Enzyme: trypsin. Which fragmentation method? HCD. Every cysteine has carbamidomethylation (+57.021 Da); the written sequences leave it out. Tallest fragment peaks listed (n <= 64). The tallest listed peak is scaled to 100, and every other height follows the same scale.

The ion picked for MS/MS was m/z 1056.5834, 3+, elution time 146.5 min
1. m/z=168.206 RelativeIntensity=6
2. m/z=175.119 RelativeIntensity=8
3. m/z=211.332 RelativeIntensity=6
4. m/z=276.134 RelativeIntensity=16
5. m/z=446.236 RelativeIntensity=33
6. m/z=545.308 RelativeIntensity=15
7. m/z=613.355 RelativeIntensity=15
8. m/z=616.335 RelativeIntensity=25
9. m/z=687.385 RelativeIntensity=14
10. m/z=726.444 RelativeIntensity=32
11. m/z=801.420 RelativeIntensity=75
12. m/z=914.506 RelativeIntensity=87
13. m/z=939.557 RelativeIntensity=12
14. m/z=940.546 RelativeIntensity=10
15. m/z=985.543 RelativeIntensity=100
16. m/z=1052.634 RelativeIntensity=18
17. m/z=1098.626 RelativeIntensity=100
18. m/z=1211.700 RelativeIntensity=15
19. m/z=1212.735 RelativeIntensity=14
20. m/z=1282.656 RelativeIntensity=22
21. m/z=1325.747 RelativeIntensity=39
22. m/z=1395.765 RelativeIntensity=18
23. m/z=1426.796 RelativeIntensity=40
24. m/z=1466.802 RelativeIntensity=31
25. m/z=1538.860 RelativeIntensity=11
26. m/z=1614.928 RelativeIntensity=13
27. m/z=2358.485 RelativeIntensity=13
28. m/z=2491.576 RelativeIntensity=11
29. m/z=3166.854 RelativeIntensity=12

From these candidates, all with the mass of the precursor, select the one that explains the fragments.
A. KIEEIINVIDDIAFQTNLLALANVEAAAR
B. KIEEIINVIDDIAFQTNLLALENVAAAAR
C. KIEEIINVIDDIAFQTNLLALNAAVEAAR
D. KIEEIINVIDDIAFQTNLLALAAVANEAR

C, peptide KIEEIINVIDDIAFQTNLLALNAAVEAAR.

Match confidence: 0.99
Peak labels: {"y1": 175.119, "y4": 446.236, "y5": 545.308, "y6": 616.335, "y7": 687.385, "y8": 801.420, "y9": 914.506, "y10": 985.543, "y11": 1098.626, "y12": 1211.700, "y13": 1325.747, "y14": 1426.796, "b5": 613.355, "b6": 726.444, "b8": 939.557, "b9": 1052.634, "b12": 1395.765, "b13": 1466.802, "int. FQ": 276.134}